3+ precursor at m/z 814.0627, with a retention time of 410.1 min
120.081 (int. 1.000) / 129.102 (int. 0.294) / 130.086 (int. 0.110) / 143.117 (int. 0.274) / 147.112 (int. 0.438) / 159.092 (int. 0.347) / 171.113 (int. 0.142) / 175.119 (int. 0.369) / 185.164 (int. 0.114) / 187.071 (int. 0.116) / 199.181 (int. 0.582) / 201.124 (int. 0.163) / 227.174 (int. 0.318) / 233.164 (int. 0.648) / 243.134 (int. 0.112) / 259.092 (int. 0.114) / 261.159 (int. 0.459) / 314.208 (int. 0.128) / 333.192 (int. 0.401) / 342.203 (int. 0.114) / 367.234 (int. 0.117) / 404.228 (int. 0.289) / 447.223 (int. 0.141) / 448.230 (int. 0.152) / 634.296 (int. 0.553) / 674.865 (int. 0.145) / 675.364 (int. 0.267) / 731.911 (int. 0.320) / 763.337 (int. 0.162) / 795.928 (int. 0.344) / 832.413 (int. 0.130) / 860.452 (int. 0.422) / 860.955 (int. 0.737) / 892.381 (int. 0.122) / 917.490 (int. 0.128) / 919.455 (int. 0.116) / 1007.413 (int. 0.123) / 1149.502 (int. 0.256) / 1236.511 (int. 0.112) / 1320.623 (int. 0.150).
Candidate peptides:
#1 FLADIISILAM(+15.99)TQDEEGEC(+57.02)LR [90%]
Modified residues: oxidation on M11 and carbamidomethylation on C19 | Formula: C104H170N26O37S2 | Mass error: +0.0 ppm | Backbone bonds with an ion: 9 of 20
Annotation:
m/z 175.119: y1
m/z 448.230: y3
m/z 634.296: y5
m/z 763.337: y6
m/z 892.381: y7
m/z 1007.413: y8
m/z 1236.511: y10
m/z 261.159: b2
m/z 447.223: b4
m/z 233.164: a2
m/z 314.208: IIS internal
m/z 342.203: DII internal
m/z 120.081: imm(F)

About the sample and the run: In terms of species, the sample is from Trichoplax sp. H2. Experimental condition: material: whole animals. Cleavage enzyme: trypsin. MS instrument: Q Exactive | fragmentation: HCD.